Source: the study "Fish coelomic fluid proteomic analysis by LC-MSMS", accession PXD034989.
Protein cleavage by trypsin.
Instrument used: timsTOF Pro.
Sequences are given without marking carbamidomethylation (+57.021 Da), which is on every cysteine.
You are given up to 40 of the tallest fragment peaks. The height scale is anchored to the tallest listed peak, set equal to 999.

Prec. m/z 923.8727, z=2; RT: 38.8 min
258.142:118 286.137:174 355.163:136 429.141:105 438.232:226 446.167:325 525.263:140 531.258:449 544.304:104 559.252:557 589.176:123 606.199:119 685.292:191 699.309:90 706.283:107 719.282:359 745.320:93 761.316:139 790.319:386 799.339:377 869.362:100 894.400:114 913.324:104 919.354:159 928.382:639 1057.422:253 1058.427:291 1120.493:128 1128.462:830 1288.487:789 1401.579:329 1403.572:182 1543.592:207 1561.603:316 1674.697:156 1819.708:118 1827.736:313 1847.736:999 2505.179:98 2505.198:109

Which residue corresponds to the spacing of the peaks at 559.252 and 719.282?
The observed gap, 160.030, agrees with the residue mass of cysteine (C) with carbamidomethylation, 160.031.

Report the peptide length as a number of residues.
The peptide has 15 residues.

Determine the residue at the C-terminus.
It is lysine (K).

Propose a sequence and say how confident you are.
GDLCLCAEENCSYQK (very strong)

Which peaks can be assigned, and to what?
258.142	a3
286.137	b3
438.232	y3
446.167	b4
525.263	y4
531.258	a5
559.252	b5
685.292	y5
719.282	b6
790.319	b7
799.339	y6
919.354	b8
928.382	y7
1057.422	y8
1058.427	y8 M+1
1128.462	y9
1288.487	y10
1401.579	y11
1543.592	y12-18
1561.603	y12
1674.697	y13

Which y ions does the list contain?
y3, y4, y5, y6, y7, y8, y9, y10, y11, y12 and y13.

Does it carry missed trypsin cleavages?
Missed sites: 0.

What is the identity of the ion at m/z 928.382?
The peak at m/z 928.382 belongs to y7, i.e. the last 7 residues (ENCSYQK), charge 1+.

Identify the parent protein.
Complement C3-like isoform X1 (LOC113049778, A0A6P6KAT0, Carassius auratus), residues 1410 to 1424 (other genes whose proteins hold it: 6).